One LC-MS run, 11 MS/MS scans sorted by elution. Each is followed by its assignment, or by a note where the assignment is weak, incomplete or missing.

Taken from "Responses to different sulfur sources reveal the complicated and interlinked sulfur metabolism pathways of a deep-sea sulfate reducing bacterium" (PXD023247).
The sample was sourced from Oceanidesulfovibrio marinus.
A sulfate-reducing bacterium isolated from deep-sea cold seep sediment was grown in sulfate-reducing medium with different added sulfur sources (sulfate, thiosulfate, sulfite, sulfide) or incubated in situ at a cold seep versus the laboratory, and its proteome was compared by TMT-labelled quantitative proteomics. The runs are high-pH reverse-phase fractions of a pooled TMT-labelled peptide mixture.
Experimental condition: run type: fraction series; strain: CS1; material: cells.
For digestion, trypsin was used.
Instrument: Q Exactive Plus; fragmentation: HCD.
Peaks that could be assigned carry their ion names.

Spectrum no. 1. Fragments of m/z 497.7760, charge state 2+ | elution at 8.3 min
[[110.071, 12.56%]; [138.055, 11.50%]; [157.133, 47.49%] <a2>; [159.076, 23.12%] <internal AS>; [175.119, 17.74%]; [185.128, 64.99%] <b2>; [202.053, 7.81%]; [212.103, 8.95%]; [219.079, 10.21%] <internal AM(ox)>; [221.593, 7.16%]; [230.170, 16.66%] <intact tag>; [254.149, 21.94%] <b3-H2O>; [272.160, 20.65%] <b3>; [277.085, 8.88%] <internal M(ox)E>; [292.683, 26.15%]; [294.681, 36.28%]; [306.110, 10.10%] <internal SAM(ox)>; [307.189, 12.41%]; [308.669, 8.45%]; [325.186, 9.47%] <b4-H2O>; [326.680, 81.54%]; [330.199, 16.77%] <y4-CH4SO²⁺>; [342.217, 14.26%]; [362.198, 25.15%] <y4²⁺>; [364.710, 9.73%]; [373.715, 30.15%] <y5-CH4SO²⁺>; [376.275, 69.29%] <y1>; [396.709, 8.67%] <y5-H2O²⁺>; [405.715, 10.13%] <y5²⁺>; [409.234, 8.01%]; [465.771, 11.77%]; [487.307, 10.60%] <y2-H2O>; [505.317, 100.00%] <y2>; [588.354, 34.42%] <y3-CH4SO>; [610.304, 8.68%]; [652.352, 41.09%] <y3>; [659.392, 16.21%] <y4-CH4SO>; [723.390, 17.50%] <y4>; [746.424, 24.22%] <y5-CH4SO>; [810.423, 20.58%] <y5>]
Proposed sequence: LASAM(ox)EK(tmt)
Confidence: confident, 99%
Calculated monoisotopic mass: 993.5368 Da

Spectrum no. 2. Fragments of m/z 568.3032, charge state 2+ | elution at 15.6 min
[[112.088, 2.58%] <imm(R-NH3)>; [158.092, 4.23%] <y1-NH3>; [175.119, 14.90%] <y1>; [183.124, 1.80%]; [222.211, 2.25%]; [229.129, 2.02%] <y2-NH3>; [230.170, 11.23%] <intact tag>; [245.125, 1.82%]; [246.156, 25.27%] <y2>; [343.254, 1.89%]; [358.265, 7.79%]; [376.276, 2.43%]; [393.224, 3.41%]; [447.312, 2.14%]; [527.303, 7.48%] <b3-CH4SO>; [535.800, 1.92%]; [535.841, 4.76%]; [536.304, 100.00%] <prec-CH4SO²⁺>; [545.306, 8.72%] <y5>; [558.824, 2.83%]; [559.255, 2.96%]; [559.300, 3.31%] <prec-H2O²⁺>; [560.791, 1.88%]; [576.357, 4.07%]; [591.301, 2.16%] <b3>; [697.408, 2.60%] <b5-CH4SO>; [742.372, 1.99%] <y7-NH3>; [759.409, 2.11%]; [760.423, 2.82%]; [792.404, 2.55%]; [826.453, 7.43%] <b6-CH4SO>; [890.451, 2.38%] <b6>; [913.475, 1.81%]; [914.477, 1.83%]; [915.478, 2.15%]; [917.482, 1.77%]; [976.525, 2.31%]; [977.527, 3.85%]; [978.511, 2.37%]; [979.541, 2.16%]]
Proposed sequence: (tmt)-M(ox)VDVAEAR
Confidence: confident, 99%
Calculated monoisotopic mass: 1134.5906 Da
Peptide ends: one end was not made by the enzyme

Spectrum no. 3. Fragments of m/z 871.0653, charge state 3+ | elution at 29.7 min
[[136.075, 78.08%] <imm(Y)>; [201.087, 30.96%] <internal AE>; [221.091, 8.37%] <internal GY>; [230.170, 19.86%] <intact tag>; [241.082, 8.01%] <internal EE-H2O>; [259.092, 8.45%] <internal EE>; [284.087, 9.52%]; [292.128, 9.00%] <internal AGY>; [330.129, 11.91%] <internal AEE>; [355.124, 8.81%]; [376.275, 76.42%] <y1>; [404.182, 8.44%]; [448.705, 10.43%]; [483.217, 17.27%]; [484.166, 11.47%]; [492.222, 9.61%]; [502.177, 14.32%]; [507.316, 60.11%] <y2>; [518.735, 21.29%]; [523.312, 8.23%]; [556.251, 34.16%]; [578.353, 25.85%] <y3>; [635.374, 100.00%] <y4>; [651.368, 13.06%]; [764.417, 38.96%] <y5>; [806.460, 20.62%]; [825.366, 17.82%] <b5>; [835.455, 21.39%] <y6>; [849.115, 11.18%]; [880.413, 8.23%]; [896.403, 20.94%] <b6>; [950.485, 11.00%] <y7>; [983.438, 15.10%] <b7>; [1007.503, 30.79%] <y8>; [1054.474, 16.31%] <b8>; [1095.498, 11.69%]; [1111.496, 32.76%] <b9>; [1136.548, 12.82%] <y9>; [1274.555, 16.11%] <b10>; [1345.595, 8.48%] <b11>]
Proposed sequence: (tmt)-M(ox)ESTMASAGYAEEGDAEGAMK(tmt) at M+1
Confidence: leaning, 65%
Also possible: (tmt)-MESTM(ox)ASAGYAEEGDAEGAMK(tmt) at M+1 [doubtful, 35%]

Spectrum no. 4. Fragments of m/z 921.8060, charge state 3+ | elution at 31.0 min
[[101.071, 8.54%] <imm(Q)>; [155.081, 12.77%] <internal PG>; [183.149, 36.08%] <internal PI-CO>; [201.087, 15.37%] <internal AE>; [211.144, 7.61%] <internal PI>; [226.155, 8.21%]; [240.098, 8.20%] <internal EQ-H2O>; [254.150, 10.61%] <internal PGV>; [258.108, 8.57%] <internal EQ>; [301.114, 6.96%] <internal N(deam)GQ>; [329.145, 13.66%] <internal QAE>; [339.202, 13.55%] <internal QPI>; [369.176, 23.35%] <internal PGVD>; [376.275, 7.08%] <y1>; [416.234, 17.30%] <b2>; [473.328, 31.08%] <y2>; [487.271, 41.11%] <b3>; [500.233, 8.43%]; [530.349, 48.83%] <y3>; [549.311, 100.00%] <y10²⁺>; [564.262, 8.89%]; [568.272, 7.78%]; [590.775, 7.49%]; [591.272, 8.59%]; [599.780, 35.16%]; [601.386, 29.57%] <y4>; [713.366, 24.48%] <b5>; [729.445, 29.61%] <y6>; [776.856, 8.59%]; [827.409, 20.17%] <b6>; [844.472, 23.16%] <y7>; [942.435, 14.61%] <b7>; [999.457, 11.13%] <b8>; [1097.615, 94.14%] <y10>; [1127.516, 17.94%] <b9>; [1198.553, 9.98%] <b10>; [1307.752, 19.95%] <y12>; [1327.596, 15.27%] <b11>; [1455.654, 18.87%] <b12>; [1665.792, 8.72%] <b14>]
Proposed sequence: (tmt)-ADAPENN(deam)GQAEQPIPGVDGAAGPK(tmt) at M+1
Confidence: fairly confident, 90%
Calculated monoisotopic mass: 2761.3924 Da

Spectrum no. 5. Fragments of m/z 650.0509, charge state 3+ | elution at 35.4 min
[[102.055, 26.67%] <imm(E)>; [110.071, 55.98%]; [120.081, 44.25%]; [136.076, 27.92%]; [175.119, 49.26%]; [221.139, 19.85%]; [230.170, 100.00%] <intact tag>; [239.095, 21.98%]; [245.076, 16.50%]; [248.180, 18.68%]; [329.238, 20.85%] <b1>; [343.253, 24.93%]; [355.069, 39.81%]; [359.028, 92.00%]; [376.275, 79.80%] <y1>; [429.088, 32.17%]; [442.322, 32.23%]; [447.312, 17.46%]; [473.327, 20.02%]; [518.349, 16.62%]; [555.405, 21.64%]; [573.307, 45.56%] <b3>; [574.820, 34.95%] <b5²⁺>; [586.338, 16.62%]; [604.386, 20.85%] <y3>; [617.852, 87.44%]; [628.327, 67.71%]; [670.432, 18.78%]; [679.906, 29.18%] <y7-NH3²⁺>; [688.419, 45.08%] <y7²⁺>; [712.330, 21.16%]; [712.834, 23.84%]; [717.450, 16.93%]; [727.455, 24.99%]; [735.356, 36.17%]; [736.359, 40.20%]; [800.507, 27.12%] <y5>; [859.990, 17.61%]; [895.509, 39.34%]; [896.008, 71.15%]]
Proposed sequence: (tmt)-VEDW(diox)K(tmt)PVVEK(tmt)
Confidence: fairly confident, 90%
Calculated monoisotopic mass: 1947.1286 Da

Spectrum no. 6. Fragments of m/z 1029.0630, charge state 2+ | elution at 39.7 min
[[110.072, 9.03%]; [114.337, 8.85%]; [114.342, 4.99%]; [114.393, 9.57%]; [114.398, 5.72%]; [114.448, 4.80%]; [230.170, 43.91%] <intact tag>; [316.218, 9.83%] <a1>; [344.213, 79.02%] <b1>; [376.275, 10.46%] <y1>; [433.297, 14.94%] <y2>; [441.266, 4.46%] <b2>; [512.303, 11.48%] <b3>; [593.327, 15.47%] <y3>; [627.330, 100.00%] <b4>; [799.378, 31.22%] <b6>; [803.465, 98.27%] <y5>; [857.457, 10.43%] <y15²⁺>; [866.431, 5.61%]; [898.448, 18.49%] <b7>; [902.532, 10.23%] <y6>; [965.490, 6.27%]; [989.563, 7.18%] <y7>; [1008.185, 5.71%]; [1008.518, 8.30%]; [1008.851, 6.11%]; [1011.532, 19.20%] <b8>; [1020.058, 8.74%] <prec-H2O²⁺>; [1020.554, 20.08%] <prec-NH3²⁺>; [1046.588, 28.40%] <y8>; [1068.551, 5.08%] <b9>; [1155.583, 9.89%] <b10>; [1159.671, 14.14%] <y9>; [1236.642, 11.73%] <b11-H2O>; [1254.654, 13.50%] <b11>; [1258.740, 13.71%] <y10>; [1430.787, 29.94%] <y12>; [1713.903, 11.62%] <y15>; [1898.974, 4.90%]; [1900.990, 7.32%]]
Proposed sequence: (tmt)-NPAN(deam)GDVIGSVPLC(cam)GK(tmt)
Confidence: confident, 99%
Calculated monoisotopic mass: 2056.1029 Da

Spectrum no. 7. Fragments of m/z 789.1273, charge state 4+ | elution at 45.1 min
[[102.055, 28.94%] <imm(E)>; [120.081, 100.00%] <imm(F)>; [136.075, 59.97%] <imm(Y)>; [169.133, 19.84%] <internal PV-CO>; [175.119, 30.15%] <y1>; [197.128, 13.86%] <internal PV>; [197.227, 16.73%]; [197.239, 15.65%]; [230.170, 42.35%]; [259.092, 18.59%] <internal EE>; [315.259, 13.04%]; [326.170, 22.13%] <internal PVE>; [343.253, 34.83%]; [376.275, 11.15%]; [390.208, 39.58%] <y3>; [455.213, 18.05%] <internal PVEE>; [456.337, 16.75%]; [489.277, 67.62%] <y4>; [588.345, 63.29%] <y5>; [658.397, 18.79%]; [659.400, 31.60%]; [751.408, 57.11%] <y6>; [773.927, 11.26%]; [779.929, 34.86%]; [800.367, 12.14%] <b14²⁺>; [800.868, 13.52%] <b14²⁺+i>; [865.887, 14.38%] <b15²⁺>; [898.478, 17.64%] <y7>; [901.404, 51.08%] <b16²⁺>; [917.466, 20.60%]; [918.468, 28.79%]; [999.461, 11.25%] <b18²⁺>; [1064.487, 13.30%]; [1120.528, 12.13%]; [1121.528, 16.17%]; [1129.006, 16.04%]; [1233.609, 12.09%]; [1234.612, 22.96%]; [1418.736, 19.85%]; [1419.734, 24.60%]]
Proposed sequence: LVFTHPFEAGHTM(ox)DMAPVEEFYVVSQR
Confidence: leaning, 80%
Also possible: LVFTHPFEAGHTMDM(ox)APVEEFYVVSQR [doubtful, 10%]

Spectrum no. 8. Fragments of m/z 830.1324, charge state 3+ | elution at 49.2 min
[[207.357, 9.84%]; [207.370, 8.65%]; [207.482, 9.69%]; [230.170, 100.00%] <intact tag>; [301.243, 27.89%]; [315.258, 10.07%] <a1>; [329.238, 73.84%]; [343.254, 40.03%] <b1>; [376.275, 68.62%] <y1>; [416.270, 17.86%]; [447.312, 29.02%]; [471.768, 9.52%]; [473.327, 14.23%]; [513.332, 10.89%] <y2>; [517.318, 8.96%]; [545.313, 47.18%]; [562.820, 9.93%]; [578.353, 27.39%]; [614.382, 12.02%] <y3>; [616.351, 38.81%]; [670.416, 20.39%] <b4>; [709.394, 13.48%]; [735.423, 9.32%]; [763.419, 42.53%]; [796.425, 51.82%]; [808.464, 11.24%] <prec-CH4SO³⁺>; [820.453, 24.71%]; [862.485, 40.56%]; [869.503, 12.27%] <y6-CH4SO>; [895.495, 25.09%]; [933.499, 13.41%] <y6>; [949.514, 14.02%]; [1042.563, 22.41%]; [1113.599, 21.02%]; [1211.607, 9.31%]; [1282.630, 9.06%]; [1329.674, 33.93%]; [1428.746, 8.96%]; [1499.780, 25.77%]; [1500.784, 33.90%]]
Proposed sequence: (tmt)-IPMVSQGSIDLAIATM(ox)THK(tmt) at M+1
Confidence: fairly confident, 90%
Calculated monoisotopic mass: 2486.3642 Da

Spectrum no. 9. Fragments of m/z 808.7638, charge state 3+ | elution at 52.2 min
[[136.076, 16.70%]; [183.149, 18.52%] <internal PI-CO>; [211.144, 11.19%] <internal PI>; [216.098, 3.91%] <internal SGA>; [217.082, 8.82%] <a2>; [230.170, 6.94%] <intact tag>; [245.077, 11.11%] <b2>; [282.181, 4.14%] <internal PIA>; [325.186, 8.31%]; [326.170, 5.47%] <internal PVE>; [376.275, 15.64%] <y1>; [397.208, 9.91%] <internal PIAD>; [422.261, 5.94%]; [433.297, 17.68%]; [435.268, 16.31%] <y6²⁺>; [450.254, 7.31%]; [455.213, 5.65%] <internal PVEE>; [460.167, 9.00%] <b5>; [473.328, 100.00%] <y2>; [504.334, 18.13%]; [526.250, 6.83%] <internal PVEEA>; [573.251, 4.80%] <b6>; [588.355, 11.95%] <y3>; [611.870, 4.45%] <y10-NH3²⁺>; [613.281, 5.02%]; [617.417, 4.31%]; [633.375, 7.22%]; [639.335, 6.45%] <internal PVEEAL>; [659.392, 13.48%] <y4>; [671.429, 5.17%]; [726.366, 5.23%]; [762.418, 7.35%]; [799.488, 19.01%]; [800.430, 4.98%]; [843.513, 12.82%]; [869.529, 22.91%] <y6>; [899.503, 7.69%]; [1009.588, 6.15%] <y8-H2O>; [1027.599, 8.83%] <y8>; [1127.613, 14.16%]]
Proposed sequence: DESGALSPVEEALVGTPIADPK(tmt)
Confidence: fairly confident, 90%
Calculated monoisotopic mass: 2423.2634 Da

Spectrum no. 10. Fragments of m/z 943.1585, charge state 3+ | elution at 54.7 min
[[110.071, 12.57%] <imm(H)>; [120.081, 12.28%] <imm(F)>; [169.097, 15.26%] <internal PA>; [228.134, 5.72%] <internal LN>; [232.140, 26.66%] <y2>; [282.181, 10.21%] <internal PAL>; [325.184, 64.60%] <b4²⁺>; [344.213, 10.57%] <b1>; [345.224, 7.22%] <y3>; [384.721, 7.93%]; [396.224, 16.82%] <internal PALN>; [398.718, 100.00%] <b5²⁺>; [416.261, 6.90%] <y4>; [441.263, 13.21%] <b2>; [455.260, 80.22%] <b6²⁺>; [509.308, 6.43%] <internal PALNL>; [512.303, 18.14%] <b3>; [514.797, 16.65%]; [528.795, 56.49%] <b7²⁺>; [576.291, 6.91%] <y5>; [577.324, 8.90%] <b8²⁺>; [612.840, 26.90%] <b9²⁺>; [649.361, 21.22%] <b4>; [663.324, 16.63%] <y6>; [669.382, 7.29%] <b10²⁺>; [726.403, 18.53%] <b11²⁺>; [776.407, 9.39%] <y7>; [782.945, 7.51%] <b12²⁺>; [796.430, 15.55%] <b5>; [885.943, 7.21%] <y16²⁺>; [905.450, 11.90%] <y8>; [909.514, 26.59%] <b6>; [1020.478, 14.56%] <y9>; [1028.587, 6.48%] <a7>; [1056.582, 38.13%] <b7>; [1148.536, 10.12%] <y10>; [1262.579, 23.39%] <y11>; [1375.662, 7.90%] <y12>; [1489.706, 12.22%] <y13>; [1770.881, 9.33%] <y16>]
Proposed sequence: (tmt)-NPAHFLFPALNLNQDELSC(cam)AIGR at M+1
Confidence: confident, 99%
Calculated monoisotopic mass: 2825.4486 Da

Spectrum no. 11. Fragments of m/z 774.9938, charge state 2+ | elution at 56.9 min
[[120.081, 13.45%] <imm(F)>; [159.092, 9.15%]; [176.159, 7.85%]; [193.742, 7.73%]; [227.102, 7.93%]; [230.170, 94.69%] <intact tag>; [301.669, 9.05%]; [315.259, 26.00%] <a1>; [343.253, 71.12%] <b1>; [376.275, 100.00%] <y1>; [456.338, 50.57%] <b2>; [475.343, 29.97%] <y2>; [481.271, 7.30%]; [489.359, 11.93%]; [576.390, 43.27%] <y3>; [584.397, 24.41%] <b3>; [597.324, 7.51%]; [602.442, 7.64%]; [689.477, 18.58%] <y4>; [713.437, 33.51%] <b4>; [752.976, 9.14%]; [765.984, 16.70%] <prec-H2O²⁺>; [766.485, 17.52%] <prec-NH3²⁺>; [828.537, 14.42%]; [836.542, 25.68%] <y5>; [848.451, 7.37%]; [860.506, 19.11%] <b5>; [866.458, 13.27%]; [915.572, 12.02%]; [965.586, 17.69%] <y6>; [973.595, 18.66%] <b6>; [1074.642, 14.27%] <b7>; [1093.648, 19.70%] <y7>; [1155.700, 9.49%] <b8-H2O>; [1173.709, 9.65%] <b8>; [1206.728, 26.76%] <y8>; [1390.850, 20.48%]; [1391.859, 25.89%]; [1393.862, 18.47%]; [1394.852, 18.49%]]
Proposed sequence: (tmt)-LLQEFLTVK(tmt)
Confidence: confident, 99%
Calculated monoisotopic mass: 1547.9693 Da
Peptide ends: one end was not made by the enzyme